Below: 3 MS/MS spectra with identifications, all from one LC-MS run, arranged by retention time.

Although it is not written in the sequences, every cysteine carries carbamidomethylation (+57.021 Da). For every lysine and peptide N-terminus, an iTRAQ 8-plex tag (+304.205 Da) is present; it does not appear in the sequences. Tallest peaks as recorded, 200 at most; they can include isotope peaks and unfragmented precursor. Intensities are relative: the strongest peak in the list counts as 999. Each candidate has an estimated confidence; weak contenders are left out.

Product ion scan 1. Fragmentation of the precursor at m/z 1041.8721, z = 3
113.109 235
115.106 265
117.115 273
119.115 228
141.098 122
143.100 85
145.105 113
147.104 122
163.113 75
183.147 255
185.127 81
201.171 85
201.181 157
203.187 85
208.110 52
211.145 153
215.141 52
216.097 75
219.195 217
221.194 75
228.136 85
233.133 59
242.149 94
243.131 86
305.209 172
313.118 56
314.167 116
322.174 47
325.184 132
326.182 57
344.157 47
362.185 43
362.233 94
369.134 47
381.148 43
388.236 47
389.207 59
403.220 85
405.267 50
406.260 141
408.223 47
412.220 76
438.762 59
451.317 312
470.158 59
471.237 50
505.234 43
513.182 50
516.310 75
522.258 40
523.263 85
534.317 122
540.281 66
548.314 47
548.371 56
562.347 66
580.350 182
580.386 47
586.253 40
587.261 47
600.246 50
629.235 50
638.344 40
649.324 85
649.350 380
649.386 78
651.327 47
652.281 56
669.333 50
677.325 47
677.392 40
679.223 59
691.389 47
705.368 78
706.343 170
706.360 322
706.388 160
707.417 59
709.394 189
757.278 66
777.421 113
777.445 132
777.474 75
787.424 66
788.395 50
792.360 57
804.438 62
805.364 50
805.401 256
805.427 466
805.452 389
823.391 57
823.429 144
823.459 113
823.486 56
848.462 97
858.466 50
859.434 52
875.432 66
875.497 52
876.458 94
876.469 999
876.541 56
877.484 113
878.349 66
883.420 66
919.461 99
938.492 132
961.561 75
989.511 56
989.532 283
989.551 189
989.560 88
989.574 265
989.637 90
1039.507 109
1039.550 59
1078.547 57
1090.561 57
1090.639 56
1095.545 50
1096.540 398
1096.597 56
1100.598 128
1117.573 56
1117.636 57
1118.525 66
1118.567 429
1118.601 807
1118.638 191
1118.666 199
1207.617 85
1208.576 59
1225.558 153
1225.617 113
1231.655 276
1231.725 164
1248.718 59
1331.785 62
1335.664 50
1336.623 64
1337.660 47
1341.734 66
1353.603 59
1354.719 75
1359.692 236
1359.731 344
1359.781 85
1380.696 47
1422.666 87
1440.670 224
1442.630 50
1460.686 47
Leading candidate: TQDGVALEIQPLNSQEGTDNEEK - 99%
Elemental formula: C117[13C]14H215N35[15N]2O50; Error: +3.7 ppm
Peak identities: 113.109 tag reporter | 115.106 tag reporter | 117.115 tag reporter | 119.115 tag reporter | 183.147 int(PL-CO) | 185.127 int(AL) | 211.145 int(PL) | 216.097 int(SQ) | 242.149 int(IQ) | 243.131 int(LE) | 305.209 whole tag | 314.167 int(ALE) | 325.184 int(PLN) | 403.220 y_4-H2O++ | 406.260 b_1 | 412.220 y_4++ | 451.317 y_1 | 516.310 b_2-H2O | 534.317 b_2 | 562.347 y_2-H2O | 580.350 y_2 | 649.350 b_3 | 677.325 y_9++ | 691.389 y_3-H2O | 706.360 b_4 | 709.394 y_3 | 787.424 b_5-H2O | 788.395 b_5-NH3 | 805.427 b_5 | 823.459 y_4 | 858.466 b_6-H2O | 859.434 b_6-NH3 | 876.469 b_6 | 961.561 a_7 | 989.560 b_7 | 1039.507 y_6 | 1078.547 y_7-H2O | 1096.540 y_7 | 1100.598 b_8-H2O | 1118.601 b_8 | 1208.576 y_8-NH3 | 1225.558 y_8 | 1231.655 b_9 | 1336.623 y_9-NH3 | 1341.734 b_10-H2O | 1359.692 y_22++ | 1359.731 b_10 | 1422.666 y_10-H2O | 1440.670 y_10

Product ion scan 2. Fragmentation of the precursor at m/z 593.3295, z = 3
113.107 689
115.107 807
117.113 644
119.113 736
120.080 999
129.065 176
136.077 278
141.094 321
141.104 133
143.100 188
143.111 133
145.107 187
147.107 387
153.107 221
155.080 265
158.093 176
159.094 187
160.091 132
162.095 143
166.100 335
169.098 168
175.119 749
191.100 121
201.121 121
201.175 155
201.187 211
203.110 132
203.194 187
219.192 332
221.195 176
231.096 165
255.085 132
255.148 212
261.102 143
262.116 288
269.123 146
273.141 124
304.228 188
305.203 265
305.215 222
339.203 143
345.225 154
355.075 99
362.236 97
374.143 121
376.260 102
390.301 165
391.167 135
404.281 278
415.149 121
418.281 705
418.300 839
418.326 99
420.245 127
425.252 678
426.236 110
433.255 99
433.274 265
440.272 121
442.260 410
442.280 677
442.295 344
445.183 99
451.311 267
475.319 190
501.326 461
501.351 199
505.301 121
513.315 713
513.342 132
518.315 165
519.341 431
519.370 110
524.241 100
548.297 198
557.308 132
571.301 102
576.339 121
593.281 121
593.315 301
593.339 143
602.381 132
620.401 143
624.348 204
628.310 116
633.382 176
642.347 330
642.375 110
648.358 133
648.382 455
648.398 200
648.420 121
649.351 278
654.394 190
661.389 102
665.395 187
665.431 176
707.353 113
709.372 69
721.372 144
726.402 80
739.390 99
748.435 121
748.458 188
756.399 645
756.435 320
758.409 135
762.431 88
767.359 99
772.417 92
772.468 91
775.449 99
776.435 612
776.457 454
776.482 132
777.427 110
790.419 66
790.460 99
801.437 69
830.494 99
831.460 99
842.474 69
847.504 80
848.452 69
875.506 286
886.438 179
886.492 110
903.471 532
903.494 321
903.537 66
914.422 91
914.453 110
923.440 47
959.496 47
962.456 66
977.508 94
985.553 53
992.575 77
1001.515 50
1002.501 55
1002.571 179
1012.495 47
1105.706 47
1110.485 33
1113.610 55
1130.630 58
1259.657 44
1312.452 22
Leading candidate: LTEQVFNEAPGIR - 99%
Elemental formula: C72[13C]7H128N21[15N]O24; Error: -0.6 ppm
Peak identities: 113.107 tag reporter | 115.107 tag reporter | 117.113 tag reporter | 119.113 tag reporter | 158.093 y_1-NH3 | 175.119 y_1 | 339.203 int(APGI) | 345.225 y_3 | 390.301 a_1 | 418.300 b_1 | 425.252 y_4-NH3 | 442.280 y_4 | 501.326 b_2-H2O | 513.315 y_5 | 519.341 b_2 | 620.401 a_3 | 624.348 y_6-H2O | 642.347 y_6 | 648.382 b_3 | 756.399 y_7 | 776.435 b_4 | 875.506 b_5 | 886.438 y_8-NH3 | 903.471 y_8 | 1259.657 y_11

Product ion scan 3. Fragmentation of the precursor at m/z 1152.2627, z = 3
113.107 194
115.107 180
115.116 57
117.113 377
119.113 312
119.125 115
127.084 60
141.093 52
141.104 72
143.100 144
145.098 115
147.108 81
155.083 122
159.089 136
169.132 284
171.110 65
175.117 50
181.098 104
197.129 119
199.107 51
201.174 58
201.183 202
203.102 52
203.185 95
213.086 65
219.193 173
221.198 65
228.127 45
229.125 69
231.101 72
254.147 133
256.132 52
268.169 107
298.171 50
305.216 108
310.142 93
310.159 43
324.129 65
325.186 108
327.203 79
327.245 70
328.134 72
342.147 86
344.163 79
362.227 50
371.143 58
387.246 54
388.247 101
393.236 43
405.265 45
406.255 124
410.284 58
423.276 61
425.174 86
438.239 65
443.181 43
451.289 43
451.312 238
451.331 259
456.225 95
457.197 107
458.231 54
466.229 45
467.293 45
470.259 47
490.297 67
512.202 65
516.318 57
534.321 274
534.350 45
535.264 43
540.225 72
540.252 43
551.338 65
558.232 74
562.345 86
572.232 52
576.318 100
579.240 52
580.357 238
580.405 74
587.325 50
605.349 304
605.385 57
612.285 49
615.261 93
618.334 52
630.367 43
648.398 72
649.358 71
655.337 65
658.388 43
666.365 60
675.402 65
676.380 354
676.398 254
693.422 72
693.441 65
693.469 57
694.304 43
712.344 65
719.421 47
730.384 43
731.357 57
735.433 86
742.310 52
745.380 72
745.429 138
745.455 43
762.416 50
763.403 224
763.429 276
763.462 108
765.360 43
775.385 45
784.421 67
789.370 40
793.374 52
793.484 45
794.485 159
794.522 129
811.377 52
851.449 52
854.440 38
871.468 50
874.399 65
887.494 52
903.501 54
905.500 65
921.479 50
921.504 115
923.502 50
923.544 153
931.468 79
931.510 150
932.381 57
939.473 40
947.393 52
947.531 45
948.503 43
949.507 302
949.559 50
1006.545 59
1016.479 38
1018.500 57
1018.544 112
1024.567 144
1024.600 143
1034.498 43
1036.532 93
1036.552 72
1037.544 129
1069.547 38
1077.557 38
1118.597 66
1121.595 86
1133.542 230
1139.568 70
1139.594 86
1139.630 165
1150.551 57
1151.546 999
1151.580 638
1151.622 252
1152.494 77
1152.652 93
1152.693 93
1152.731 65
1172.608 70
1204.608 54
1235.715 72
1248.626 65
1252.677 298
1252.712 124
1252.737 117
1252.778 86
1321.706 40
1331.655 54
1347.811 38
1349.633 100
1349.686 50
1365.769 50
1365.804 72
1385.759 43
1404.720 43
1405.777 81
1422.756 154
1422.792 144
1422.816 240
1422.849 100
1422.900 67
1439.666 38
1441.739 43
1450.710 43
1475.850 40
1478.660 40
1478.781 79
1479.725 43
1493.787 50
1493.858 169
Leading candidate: TQAASWSDPTEETGPVAGILDTETLEK - 99%
Elemental formula: C136[13C]14H240N36[15N]2O54; Error: +1.5 ppm
Peak identities: 113.107 tag reporter | 115.107 tag reporter | 115.116 tag reporter | 117.113 tag reporter | 119.113 tag reporter | 159.089 imm(W) | 254.147 int(GPV) | 325.186 int(GPVA) | 406.255 b_1 | 451.312 y_1 | 534.321 b_2 | 562.345 y_2-H2O | 580.357 y_2 | 605.349 b_3 | 615.261 int(PTEETG) | 618.334 y_8-NH3++ | 648.398 a_4 | 658.388 b_4-H2O | 676.398 b_4 | 693.441 y_3 | 745.429 b_5-H2O | 763.429 b_5 | 794.485 y_4 | 921.504 a_6 | 923.544 y_5 | 931.510 b_6-H2O | 949.507 b_6 | 1018.544 b_7-H2O | 1024.567 y_6 | 1036.532 b_7 | 1121.595 y_7-H2O | 1133.542 b_8-H2O | 1139.594 y_7 | 1248.626 b_9 | 1252.677 y_8 | 1331.655 b_10-H2O | 1349.633 b_10 | 1365.804 y_9 | 1405.777 y_10-NH3 | 1422.792 y_10 | 1493.858 y_11

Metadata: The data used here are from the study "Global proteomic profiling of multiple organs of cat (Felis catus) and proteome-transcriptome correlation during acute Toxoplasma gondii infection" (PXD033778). Sample organism: Felis catus. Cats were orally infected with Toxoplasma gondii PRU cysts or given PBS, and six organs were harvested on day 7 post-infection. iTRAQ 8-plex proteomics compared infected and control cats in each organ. Sample conditions: time: 7 days post-infection. The sample was digested using trypsin. The instrument used was TripleTOF 5600.